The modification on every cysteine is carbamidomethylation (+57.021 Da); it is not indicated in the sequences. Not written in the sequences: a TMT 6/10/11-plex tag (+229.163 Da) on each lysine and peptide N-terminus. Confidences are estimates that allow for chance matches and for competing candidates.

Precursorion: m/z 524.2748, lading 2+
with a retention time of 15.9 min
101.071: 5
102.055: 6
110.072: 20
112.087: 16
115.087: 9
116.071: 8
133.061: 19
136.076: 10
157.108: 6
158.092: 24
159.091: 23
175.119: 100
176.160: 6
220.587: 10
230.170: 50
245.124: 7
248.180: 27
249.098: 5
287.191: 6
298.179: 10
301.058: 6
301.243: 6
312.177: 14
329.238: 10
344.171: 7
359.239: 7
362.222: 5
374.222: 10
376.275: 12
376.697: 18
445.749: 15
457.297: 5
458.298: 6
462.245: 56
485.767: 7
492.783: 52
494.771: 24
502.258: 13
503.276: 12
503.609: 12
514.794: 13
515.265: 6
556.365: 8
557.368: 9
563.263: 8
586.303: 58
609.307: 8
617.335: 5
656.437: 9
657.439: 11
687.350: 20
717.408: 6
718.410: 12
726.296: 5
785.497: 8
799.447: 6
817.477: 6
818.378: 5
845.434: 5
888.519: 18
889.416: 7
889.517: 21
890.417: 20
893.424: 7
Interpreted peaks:
y1 +R	175.119
y3 +TW	462.245
b1 +G	287.191
b2 +S	374.222
b4 +PD	586.303
b5 +T	687.350
y1-H2O	157.108
y1-NH3	158.092
y2-NH3	344.171
p-H2O^2	515.265
immonium R-NH3	112.087
immonium W	159.091
intact tag	230.170
What it could be:
1) GSPDTWR (prob. 95%)
Mods: only the fixed ones
Formula: C43[13C]4H71N12[15N]O14
Order not shown by the fragments: P3-D4

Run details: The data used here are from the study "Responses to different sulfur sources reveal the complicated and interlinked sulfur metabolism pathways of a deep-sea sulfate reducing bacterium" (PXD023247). Source organism: Oceanidesulfovibrio marinus. Cells lysed by sonication in 8 M urea; reduced, alkylated, trypsin digested; TMT labelled, pooled; high-pH reverse-phase fractionation; nanoLC-MS/MS on Q Exactive Plus, NSI positive mode, data-dependent acquisition. Sample conditions: run type: fraction series; strain: CS1; material: cells. Enzyme used for proteolysis: trypsin. Mass spectrometer: Q Exactive Plus. Fragmentation method: HCD.